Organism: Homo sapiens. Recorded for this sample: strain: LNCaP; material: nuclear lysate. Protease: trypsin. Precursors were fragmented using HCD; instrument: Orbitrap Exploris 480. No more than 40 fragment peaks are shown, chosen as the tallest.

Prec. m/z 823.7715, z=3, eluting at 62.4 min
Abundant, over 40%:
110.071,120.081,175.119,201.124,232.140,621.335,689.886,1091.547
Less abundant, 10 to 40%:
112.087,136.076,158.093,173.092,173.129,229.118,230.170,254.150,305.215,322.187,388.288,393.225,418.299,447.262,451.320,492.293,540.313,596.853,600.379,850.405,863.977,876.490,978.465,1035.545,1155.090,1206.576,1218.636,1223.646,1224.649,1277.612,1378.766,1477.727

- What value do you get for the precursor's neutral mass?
  It is 2468.293 Da, since (m/z − 1.00728) × 3 gives that value.

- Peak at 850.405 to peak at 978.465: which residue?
  gap=128.060; residue=glutamine (Q); residue mass=128.059

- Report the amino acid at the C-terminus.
  Arginine, i.e. R.

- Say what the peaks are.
  175.119 = y1, 322.187 = y2, 393.225 = y3, 492.293 = y4, 621.335 = y5, 850.405 = y7, 978.465 = y8, 1091.547 = y9, 1206.576 = y10, 1277.612 = y11, 1477.727 = y13, 447.262 = b5++, 540.313 = b7++, 596.853 = b8++, 1378.766 = b10, 689.886 = b10++, 158.093 = y1-NH3, 600.379 = b3-NH3, 876.490 = b5-NH3, 173.129 = int. SL-CO, 201.124 = int. SL, 229.118 = int. EV, 112.087 = immonium R-NH3, 120.081 = immonium F, 305.215 = tag ion

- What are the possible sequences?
  (+304.21)-GRVFEVSLADLQNDEVAFR
Chance of being right: 0.99

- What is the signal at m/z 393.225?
  That peak, m/z 393.225, is y3: the last 3 residues (AFR), charge 1+.

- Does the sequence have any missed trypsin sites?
  missed=1; after R2.

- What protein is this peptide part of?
  Small ribosomal subunit protein eS1 (RPS3A, P61247), residues 64 to 82.